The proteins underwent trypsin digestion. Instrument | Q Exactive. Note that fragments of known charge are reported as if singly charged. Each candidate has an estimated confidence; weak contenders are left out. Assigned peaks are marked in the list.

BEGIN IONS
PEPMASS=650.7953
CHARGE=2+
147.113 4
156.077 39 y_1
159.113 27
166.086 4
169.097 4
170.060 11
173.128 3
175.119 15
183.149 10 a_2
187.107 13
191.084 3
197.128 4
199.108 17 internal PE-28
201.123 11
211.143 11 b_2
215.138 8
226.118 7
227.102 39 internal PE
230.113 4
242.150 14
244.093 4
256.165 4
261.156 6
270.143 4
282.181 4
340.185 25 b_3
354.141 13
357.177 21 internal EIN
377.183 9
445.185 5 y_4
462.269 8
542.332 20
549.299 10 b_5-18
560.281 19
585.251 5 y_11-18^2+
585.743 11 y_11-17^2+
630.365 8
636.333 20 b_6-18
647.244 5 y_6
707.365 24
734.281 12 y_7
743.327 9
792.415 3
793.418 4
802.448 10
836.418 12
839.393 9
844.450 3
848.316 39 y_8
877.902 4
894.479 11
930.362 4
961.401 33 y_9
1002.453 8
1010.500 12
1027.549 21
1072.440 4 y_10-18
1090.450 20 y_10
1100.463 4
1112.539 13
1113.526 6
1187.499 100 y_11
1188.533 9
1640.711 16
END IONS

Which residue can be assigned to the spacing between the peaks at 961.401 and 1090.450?
gap=129.049; residue=glutamate (E); residue mass=129.043

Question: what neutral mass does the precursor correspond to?
1299.576 Da, the result of (m/z minus 1.00728) times 2.

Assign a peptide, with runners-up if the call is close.
#1 IPEINSSDMSAH (99%)

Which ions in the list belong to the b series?
b2 and b3.

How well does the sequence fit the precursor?
Using the theoretical m/z of 650.7955, one obtains an error of -0.4 ppm.